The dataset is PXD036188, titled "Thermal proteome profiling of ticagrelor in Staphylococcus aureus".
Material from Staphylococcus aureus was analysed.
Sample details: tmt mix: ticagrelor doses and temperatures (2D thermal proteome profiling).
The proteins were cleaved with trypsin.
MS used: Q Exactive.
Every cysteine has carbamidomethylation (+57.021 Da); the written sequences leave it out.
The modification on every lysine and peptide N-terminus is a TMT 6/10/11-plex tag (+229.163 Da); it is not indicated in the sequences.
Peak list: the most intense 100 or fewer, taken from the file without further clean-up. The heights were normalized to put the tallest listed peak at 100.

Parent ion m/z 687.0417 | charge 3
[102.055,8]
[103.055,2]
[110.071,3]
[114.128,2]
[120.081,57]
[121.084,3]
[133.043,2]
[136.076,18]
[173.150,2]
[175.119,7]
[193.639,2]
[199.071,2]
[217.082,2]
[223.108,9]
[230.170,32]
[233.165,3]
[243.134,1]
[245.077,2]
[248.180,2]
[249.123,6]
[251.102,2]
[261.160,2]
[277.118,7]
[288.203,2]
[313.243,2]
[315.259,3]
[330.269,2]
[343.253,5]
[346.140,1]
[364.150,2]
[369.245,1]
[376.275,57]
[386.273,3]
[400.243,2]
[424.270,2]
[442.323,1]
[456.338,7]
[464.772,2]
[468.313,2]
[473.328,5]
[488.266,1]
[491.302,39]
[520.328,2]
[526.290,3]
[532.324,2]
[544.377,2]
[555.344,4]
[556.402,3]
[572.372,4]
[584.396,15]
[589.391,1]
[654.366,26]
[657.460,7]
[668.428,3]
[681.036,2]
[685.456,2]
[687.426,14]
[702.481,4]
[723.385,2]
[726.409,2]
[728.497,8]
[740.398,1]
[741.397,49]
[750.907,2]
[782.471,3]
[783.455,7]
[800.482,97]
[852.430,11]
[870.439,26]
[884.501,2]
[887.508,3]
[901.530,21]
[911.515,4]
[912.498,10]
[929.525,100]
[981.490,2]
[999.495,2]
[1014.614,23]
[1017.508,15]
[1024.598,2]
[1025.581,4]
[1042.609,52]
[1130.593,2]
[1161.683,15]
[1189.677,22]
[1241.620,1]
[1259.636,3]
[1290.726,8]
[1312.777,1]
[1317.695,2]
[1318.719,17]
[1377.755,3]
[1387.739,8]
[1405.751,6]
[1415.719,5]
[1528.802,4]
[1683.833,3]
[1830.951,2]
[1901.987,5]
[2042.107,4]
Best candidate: RVSIDELFESYDK (99%)
Chemical formula: C87[13C]8H149N19[15N]2O29
Precursor mass error: -0.3 ppm
Explained intensity: 84%
Bonds covered: 10 of 12
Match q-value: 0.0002
Protein's organism: Staphylococcus aureus
Neutral mass: 2058.103 Da
Fragment assignments:
102.055 imm(E)
120.081 imm(F)
121.084 imm(F) M+1
136.076 imm(Y)
193.639 b1²⁺
199.071 int(ES-H2O)
217.082 int(ES)
223.108 int(SY-CO)
230.170 intact tag
233.165 int(LF-CO)
243.134 int(EL)
245.077 int(DE)
249.123 int(FE-CO)
251.102 int(SY)
261.160 int(LF)
277.118 int(FE)
346.140 int(FES-H2O)
364.150 int(FES)
376.275 y1
386.273 b1
468.313 b2-NH3
491.302 y2
544.377 a3
555.344 b3-NH3
572.372 b3
654.366 y3
668.428 b4-NH3
681.036 p-H2O³⁺
723.385 y4-H2O
741.397 y4
782.471 b5-H2O
783.455 b5-NH3
800.482 b5
852.430 y5-H2O
870.439 y5
901.530 a6
911.515 b6-H2O
912.498 b6-NH3
929.525 b6
999.495 y6-H2O
1014.614 a7
1017.508 y6
1024.598 b7-H2O
1025.581 b7-NH3
1042.609 b7
1130.593 y7
1161.683 a8
1189.677 b8
1241.620 y8-H2O
1259.636 y8
1290.726 a9
1318.719 b9
1377.755 a10
1387.739 b10-H2O
1405.751 b10
1683.833 b12